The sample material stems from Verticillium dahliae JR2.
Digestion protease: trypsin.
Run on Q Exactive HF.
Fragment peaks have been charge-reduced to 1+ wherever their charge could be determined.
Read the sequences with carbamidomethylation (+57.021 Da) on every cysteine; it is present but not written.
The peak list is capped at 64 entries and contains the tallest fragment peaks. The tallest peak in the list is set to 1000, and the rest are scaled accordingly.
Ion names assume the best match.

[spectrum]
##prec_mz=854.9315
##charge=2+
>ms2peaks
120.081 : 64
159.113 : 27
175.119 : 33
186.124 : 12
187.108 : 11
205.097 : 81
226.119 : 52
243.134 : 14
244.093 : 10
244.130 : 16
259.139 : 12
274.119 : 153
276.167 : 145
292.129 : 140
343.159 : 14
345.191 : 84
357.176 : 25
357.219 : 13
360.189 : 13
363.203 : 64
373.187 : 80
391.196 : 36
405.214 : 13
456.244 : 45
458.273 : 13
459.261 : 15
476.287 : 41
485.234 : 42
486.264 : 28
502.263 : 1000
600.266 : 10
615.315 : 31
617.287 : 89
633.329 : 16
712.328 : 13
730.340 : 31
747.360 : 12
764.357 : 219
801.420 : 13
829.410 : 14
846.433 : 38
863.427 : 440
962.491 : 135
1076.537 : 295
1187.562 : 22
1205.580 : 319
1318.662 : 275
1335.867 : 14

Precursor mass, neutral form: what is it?
1707.848 Da; that is (m/z − 1.00728) times 2.

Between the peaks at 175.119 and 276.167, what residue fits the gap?
The observed gap, 101.048, agrees with the residue mass of threonine (T), 101.048.

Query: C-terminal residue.
Arginine, i.e. R.

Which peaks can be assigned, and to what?
120.081	imm. F
159.113	internal SV-CO
175.119	y1+
187.108	internal SV
205.097	b2+
226.119	internal GSV-H2O
243.134	internal LE
244.093	internal EN
244.130	internal GSV
259.139	y2-NH3+
274.119	b3-H2O+
276.167	y2+
292.129	b3+
343.159	internal ENV
357.176	internal LEN
363.203	a4+
373.187	b4-H2O+
391.196	b4+
405.214	y3+
456.244	internal VLEN
485.234	y4-NH3+
502.263	y4+
600.266	y5-NH3+
615.315	b6-H2O+
617.287	y5+
633.329	b6+
730.340	b7-NH3+
747.360	b7+
764.357	y6+
829.410	b8-NH3+
846.433	b8+
863.427	y7+
962.491	y8+
1076.537	y9+
1187.562	y10-H2O+
1205.580	y10+
1318.662	y11+

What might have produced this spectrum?
* FGSVLENVVFDPETR: near certain

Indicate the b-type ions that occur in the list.
b2, b3, b4, b6, b7 and b8.